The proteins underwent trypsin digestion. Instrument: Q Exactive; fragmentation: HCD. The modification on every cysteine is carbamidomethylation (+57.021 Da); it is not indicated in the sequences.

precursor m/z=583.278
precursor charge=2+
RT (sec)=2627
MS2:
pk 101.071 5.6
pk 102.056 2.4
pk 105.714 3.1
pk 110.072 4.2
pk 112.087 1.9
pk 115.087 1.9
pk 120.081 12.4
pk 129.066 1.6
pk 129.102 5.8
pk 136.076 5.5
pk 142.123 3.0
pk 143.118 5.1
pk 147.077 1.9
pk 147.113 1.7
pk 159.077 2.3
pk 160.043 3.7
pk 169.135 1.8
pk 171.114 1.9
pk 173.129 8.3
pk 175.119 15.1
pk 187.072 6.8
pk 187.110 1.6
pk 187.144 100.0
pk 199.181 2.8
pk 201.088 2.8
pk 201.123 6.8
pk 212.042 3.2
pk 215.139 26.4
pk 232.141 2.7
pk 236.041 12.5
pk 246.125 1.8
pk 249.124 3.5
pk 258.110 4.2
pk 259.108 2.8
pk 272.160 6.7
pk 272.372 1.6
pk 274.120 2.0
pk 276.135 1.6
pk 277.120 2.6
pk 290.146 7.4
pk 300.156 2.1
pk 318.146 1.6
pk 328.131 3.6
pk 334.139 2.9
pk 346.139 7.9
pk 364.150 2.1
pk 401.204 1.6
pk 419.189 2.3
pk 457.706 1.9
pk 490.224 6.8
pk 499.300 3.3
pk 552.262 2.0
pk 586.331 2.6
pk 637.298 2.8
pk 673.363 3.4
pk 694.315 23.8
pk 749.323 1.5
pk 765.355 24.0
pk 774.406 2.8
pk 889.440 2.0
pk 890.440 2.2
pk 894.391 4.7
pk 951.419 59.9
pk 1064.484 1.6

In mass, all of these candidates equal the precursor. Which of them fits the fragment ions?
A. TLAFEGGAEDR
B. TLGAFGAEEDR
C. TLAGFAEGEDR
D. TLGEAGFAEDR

Candidate D.

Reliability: 99%
Identified fragments: a2 (187.14), y9 (951.42), b2 (215.14), y7 (765.36), y6 (694.32), y1 (175.12), immonium F (120.08), y2 (290.15), internal-GE (187.07), y4 (490.22), b3 (272.16), internal-AG-CO (101.07), internal-LG-CO (143.12), y8 (894.39), internal-GEA (258.11), internal-EA (201.09), y5 (637.30), immonium E (102.06), y3 (419.19), internal-GE-CO (159.08), internal-LGE (300.16), internal-LG (171.11), immonium R-NH3 (112.09), b4 (401.20), internal-AGF (276.14), internal-AG (129.07)